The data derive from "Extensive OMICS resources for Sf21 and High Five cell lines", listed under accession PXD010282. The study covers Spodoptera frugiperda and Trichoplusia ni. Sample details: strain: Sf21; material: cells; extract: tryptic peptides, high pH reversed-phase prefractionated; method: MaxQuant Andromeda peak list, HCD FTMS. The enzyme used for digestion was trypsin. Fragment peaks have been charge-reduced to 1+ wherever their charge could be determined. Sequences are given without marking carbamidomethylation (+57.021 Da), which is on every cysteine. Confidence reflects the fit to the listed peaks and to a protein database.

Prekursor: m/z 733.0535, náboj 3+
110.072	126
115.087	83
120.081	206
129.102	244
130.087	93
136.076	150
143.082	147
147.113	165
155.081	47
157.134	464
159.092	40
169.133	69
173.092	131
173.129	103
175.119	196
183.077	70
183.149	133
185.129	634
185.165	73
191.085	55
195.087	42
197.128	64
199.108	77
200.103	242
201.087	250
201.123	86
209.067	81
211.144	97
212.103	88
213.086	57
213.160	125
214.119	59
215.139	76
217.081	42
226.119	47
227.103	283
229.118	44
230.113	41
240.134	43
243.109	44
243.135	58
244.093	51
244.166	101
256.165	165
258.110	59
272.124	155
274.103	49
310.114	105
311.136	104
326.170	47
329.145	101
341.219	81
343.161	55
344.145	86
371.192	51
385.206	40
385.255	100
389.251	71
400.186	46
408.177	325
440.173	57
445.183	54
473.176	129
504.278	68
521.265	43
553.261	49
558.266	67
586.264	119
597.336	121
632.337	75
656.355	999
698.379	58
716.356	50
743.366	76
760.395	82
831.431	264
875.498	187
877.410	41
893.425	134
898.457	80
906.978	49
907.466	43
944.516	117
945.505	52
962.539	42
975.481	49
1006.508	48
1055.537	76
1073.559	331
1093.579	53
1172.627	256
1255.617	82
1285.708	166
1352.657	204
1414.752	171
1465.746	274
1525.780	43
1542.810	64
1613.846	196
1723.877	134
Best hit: LAAEAQAQELVELAQQDNKK
Conf.: confident
Molecular formula: C93H157N27O34
Intensity explained: 36%
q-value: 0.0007
Neutral mass: 2196.139 Da
Residues the ladder does not order: L1-A2, A5-Q6, N18-K19
Explained peaks: [(129.102, "y1-18"), (130.087, "y1-17"), (147.113, "y1"), (157.134, "a2"), (185.129, "b2"), (256.165, "b3"), (272.124, "internal AAE"), (311.136, "internal EAQ-18"), (329.145, "internal EAQ"), (343.161, "internal AAEA"), (371.192, "internal QEL"), (385.206, "b4"), (389.251, "y3"), (504.278, "y4"), (632.337, "y5"), (743.366, "y6-17"), (760.395, "y6"), (831.431, "y7"), (898.457, "y16-17^2"), (906.978, "y16^2"), (944.516, "y8"), (1073.559, "y9"), (1172.627, "y10"), (1285.708, "y11"), (1414.752, "y12"), (1525.780, "y13-17"), (1542.810, "y13"), (1613.846, "y14")]